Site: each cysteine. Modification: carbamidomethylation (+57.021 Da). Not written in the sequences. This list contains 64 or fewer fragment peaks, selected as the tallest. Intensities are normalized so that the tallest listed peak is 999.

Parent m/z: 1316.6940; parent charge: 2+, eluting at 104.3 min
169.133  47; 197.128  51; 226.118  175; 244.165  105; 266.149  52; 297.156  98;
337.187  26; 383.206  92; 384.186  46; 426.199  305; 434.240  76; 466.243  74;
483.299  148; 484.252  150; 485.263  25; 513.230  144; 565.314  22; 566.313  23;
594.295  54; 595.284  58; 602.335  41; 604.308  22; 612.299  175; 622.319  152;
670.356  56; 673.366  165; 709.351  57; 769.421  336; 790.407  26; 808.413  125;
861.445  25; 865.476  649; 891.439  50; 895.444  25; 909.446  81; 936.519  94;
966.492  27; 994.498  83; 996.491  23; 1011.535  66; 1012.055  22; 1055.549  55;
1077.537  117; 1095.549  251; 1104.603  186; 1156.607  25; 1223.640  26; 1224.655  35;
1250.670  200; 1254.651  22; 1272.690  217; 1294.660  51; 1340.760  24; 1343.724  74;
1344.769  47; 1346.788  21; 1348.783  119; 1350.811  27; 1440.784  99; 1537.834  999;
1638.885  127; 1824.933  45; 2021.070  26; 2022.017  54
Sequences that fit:
1) VSPQAEPVWTPPAPAPAAPPSTPAAPK (prob. 99%)
Molecular formula: C122H186N30O35 | Explained intensity: 73% | From protein: Reticulon-4 (RTN4, Q9NQC3) | Position in protein: 151-177 | Precursor neutral mass: 2631.373 Da
Fragment ions: 169.13 is internal-PV-CO, 197.13 is internal-PV, 226.12 is internal-PQ, 244.17 is y2, 266.15 is b3-H2O, 297.16 is internal-PQA, 337.19 is internal-PAPA, 383.21 is internal-PVW, 384.19 is internal-SPQA, 426.20 is internal-PQAE, 434.24 is internal-PPAPA, 484.25 is internal-PVWT, 612.30 is b6, 622.32 is internal-PQAEPV, 709.35 is b7, 769.42 is y17(2+), 790.41 is b8-H2O, 808.41 is b8, 865.48 is y9, 936.52 is y10, 994.50 is b9, 1077.54 is b10-H2O, 1095.55 is b10, 1104.60 is y12, 1223.64 is y25(2+), 1272.69 is y14, 1343.72 is y15, 1440.78 is y16, 1537.83 is y17, 1638.89 is y18, 2021.07 is y21

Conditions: The sample was sourced from Homo sapiens. Recorded for this sample: material: cultured cells; method: SILAC triplex (light, medium, heavy), Q Exactive HCD DDA; mixed cell types: embryonic stem cells, embryonic stem cell-derived MSC, bone marrow-derived MSC; extract: cytosolic protein fraction; fraction: 6. Fragmentation technique: HCD.